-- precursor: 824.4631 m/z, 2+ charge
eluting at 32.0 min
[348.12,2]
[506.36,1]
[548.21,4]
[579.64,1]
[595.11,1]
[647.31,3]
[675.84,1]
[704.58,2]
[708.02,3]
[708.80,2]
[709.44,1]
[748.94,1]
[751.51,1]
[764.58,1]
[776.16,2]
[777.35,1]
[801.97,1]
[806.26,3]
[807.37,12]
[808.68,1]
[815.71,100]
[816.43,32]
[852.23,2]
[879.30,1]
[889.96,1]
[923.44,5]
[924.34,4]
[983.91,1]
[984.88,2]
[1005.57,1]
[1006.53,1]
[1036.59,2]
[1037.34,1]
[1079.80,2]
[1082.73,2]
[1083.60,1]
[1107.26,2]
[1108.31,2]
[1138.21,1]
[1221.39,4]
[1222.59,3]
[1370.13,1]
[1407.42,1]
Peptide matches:
1. QLGKNAIFEVSISGGK (prob. 0.99)
Modified residues: none
Molecular formula: C73H122N20O23
Explained intensity: 71%
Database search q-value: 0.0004
Species: Trichococcus patagoniensis
Order not fixed by the main ion series: Q1-K4, N5-A6, F8-E9, S11-K16
Assignments:
parent-H2O 2+: 815.71
parent-NH3 2+: 816.43
y9: 923.44
y6: 548.21
y12: 1221.39
y9 M+1: 924.34
y7: 647.31
y10: 1036.59
b10-H2O: 1082.73

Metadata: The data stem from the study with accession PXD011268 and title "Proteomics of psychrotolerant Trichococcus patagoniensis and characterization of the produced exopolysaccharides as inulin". In terms of species, the sample is from Trichococcus patagoniensis. Proteins were proteolysed with trypsin. Spectra were acquired by CID fragmentation; the instrument was LTQ Orbitrap. MS2 resolution: low (0.5 m/z tolerance).